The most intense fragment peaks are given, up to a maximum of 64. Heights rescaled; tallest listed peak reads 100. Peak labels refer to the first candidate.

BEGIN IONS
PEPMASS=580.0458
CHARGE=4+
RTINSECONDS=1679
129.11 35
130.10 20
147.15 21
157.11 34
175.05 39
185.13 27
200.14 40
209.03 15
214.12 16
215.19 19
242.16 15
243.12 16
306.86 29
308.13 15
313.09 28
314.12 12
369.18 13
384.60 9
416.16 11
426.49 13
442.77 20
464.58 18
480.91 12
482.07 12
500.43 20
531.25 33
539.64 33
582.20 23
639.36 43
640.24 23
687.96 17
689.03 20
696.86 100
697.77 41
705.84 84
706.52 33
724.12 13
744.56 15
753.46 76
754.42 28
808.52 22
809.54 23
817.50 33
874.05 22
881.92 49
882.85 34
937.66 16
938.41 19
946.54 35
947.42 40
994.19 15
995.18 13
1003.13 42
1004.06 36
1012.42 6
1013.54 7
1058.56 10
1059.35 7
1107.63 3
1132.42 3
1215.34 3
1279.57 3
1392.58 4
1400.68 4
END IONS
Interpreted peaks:
y12++: 696.86
y13++: 753.46
y15++: 881.92
y11++: 639.36
y17++: 1003.13
y1-H2O: 129.11
y16++: 946.54
a2: 157.11
y9++: 531.25
y14++: 817.50
b3: 313.09
b2: 185.13
y1: 147.15
y12-H2O++: 687.96
y16-H2O++: 937.66
y17-H2O++: 994.19
y13-H2O++: 744.56
b4 or y11+++: 426.49
y8++: 480.91
a9: 1012.42
y12: 1392.58
Candidates:
* IAQLEEQLDSETKERQNASK [99%]
Modified residues: none; Elemental formula: C95H161N29O38; Error: -0.7 ppm; Intensity explained: 42%; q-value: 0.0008; From protein: Myosin-9 (myh9.S, A0A1L8GGP5); Protein positions: 1816-1835; Precursor neutral mass: 2316.154 Da

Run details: The sample was obtained from Xenopus laevis. Proteolysis: trypsin. Instrument used: Orbitrap Fusion. Fragmentation used: HCD. Fragment tolerance: 0.5 m/z.